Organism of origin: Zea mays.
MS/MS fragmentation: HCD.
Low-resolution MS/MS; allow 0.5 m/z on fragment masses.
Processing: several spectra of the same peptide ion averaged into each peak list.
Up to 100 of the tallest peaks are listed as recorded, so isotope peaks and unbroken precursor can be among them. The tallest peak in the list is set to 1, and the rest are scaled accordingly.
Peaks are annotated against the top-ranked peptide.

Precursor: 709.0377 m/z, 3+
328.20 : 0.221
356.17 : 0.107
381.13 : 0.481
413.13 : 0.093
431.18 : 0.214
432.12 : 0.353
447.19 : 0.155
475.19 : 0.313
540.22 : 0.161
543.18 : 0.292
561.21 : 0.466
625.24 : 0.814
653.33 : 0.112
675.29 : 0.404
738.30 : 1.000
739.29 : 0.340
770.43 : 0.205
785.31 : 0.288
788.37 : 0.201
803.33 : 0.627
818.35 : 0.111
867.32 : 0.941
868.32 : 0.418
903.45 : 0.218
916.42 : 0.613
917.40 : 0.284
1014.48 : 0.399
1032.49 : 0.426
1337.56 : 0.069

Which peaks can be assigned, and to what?
738.30: y6
867.32: y7
625.24: y5
916.42: b16 2+
381.13: y3
1032.49: b9
868.32: y7 isotope
675.29: b6
1014.48: b9-H2O
739.29: y6 isotope
475.19: b4
328.20: b3
903.45: b8
770.43: b7-H2O
788.37: b7
447.19: a4
1337.56: y11

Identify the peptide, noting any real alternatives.
ILTFLSLDEILELEDSM[Oxidation]K (confidence 99%)

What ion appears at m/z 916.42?
m/z 916.42 represents b16 2+, namely the first 16 residues (ILTFLSLDEILELEDS), charge 2+.

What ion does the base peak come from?
The annotation at m/z 738.30 is y6, which stands for the last 6 residues (LEDSMK), charge 1+.

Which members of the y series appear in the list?
y3, y5, y6, y7 and y11.

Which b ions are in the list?
b3, b4, b6, b7, b8, b9 and b16.